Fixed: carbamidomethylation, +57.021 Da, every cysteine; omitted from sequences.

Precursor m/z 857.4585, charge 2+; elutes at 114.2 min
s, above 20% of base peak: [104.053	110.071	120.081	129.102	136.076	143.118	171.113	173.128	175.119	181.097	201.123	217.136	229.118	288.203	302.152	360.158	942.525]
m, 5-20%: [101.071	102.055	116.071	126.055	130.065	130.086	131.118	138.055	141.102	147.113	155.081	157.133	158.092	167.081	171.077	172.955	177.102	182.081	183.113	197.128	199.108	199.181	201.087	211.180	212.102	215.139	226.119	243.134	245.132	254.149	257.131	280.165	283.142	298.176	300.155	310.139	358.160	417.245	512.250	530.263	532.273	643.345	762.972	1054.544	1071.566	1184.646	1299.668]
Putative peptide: AVMIDLEPTVIDEIR (0.99)
Chemical formula: C75H128N18O25S; Intensity explained: 67%; Bond coverage: 10 of 14; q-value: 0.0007; Neutral mass: 1712.902 Da; Order not fixed by the main ion series: A1-V2, P8-I11
Fragment annotation:
m/z 942.525: y8
m/z 171.113: b2
m/z 143.118: a2
m/z 104.053: imm(M)
m/z 288.203: y2
m/z 201.123: internal TV
m/z 175.119: y1
m/z 181.097: internal PT-H2O
m/z 302.152: b3
m/z 229.118: internal ID
m/z 217.136: internal MI-CO
m/z 173.128: internal TV-CO
m/z 360.158: internal MID
m/z 1071.566: y9
m/z 417.245: y3
m/z 280.165: internal PTV-H2O
m/z 1299.668: y11
m/z 199.108: internal PT
m/z 358.160: internal DLE
m/z 215.139: internal LE-CO
m/z 245.132: internal MI
m/z 102.055: imm(E)
m/z 1184.646: y10
m/z 158.092: y1-NH3
m/z 183.113: internal TV-H2O
m/z 298.176: internal PTV
m/z 643.345: b6
m/z 243.134: internal LE
m/z 530.263: b5
m/z 532.273: y4
m/z 512.250: b5-H2O
m/z 1054.544: y9-NH3

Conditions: Sample: Brugia malayi. Conditions of this sample: material: microfilariae; time: microfilariae; treatment: PNGase F deglycosylation in 18O water; extract: total tryptic peptides (no enrichment). Protease: trypsin. Which instrument and fragmentation? Q Exactive and HCD.